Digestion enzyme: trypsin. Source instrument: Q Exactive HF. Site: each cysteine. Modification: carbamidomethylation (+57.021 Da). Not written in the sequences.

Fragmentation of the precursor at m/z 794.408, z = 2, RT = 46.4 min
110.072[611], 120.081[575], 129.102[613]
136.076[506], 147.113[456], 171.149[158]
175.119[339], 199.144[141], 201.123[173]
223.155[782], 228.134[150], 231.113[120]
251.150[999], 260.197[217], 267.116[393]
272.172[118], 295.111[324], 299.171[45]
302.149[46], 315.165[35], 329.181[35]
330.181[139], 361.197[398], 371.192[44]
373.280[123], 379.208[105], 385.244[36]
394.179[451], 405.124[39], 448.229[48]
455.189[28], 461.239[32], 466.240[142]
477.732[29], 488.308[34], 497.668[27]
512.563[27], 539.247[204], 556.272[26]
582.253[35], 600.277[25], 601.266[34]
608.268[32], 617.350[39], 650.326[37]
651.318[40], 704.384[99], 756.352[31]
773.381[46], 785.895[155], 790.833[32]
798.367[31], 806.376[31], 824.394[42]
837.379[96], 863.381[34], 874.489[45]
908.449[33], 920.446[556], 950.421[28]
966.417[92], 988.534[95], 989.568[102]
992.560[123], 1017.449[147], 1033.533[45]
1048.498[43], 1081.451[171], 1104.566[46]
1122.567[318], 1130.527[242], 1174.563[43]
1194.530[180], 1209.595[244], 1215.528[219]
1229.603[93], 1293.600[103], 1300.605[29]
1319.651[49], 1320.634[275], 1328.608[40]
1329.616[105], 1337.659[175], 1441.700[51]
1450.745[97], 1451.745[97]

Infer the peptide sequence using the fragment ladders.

At charge 2+, a precursor m/z of 794.408 gives a neutral mass of 1586.801 Da.

The y ladder begins at 19.018 (water plus a proton) and is read from the C-terminus:
y1 147.113: +128.095 = K
y2 260.197: +113.084 = L/I
y3 373.280: +113.083 = L/I
y4 488.308: +115.028 = D
y5 617.350: +129.042 = E
y 1122.567: +505.217 = a gap, left open
y 1209.595: +87.028 = S
y 1337.659: +128.064 = Q
y 1450.745: +113.086 = L/I
The last y ion falls 137.06 short of MH+, which corresponds to H

b series, read from the N-terminus, beginning at a proton (1.007):
b2 251.150: +250.143 = a mass that would fit H + L/I
b3 379.208: +128.058 = Q
b4 466.240: +87.032 = S
b6 650.326: +184.086 = a mass that would fit P + S
b8 824.394: +174.068 = possibly S + S
b 1215.528: +391.134 = a gap, left open
b 1328.608: +113.080 = L/I
b 1441.700: +113.092 = L/I
(MH+ - H2O) less the final b ion: 128.10 = K

Joining the ladders at b 824.394 and y 617.350: 147.07 = F

So far the sequence reads HLQS{184.086}{174.068}FEDLLK, with masses in place of the unread parts. I and L are not distinguished.

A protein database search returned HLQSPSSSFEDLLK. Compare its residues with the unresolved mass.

Gap 184.086 -> PS (184.085)
Gap 174.068 -> SS (174.064)
The whole peptide comes to 1586.794 Da, against 1586.801 measured.

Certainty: secure
Identified fragments: 110.072 [imm H] | 120.081 [imm F] | 129.102 [y1-H2O] | 147.113 [y1] | 223.155 [a2] | 251.150 [b2] | 260.197 [y2] | 329.181 [int(LQS)] | 361.197 [b3-H2O] | 373.280 [y3] | 379.208 [b3] | 448.229 [b4-H2O] | 466.240 [b4] | 488.308 [y4] | 608.268 [b11^2+] | 617.350 [y5] | 650.326 [b6] | 785.895 [prec-NH3^2+] | 806.376 [b8-H2O] | 824.394 [b8] | 1104.566 [y10-H2O] | 1122.567 [y10] | 1209.595 [y11] | 1215.528 [b11] | 1319.651 [y12-H2O] | 1320.634 [y12-NH3] | 1328.608 [b12] | 1337.659 [y12] | 1441.700 [b13] | 1450.745 [y13] | 1451.745 [y13 M+1]